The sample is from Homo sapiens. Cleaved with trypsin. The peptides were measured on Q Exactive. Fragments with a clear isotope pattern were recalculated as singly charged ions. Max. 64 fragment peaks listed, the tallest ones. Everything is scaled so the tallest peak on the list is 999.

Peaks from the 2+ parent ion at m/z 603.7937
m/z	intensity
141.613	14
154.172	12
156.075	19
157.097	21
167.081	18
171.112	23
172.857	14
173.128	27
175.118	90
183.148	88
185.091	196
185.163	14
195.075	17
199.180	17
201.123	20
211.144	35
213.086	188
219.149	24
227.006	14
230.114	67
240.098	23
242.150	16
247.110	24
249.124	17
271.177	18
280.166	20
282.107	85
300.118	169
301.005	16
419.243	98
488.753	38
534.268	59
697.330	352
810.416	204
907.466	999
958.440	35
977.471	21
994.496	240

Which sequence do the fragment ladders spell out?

Charge 2+ and m/z 603.7937 put the neutral mass of the precursor at 1205.573 Da.

y ladder (C-terminus first), start = water + proton (19.018):
y1 175.118: +156.100 = R
y3 419.243: +244.125 = a gap that could be F + P, or L/I + M
y4 534.268: +115.025 = D
y5 697.330: +163.062 = Y
y6 810.416: +113.086 = L/I
y7 907.466: +97.050 = P
y8 994.496: +87.030 = S
Subtract the last y ion from the whole peptide (MH+): 212.08 = a gap that could be D + P

The b ladder begins at 1.007 (a proton) and is read from the N-terminus:
b2 213.086: +212.079 = a gap that could be D + P
b3 300.118: +87.032 = S

Combined: <gap 212.079>SPLYD<gap 244.125>R. These steps give only the mass of each gap. L = Leu or Ile.

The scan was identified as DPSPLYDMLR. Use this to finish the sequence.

DP accounts for the 212.079 gap (calc. 212.080).
ML accounts for the 244.125 gap (calc. 244.125).
Its calculated mass is 1205.575 Da, and the precursor gives 1205.573.

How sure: confident
Ion assignments: 907.466 y7 | 697.330 y5 | 994.496 y8 | 810.416 y6 | 185.091 a2 | 213.086 b2 | 300.118 b3 | 419.243 y3 | 175.118 y1 | 183.148 internal PL-CO | 282.107 b3-H2O | 534.268 y4 | 211.144 internal PL | 977.471 y8-NH3 | 271.177 y2-NH3 | 195.075 b2-H2O